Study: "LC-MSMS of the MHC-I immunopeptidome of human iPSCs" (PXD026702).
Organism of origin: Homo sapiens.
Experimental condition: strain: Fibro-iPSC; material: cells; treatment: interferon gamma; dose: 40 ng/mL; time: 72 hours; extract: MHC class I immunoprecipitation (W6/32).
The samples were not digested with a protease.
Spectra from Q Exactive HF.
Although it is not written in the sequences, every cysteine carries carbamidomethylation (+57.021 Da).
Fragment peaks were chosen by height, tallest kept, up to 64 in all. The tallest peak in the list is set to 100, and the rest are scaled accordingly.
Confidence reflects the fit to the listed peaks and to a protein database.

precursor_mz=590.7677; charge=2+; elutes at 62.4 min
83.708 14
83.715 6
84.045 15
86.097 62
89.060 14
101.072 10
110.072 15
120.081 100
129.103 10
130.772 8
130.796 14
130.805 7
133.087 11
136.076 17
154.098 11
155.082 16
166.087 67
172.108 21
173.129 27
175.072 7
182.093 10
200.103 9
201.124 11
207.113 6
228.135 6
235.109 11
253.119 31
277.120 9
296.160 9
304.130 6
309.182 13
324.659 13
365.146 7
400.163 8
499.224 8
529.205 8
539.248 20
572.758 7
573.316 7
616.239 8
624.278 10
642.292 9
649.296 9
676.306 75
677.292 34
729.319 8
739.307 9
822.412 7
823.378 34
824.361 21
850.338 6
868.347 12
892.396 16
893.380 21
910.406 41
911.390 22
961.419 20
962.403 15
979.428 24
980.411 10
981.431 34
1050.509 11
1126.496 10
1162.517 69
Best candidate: QALEDHFSSF
Assignment confidence: 0.99
PTMs: none
Chemical formula: C53H73N13O18
Theoretical neutral mass: 1179.5197 Da
Error: +1.0 ppm
Matched intensity: 60%
Bonds covered: 6 of 9
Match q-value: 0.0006
Precursor neutral mass: 1179.521 Da
Explained peaks:
immonium F: 120.081
b6-H2O: 676.306
y1: 166.087
immonium L/I: 86.097
b8-H2O: 910.406
b7-H2O: 823.378
b6-NH3: 677.292
y8: 981.431
y2: 253.119
b8-NH3: 911.390
a2: 172.108
b7-NH3: 824.361
b5-H2O: 539.248
immonium H: 110.072
immonium E-H2O: 84.045
y7: 868.347
y2-H2O: 235.109
y5: 624.278
b2-H2O: 182.093
a1: 101.072
b3-NH3: 296.160
b2: 200.103
y6: 739.307
int(EDHF): 529.205
b9-H2O++: 499.224
int(DHF): 400.163
int(SS): 175.072
y7-H2O: 850.338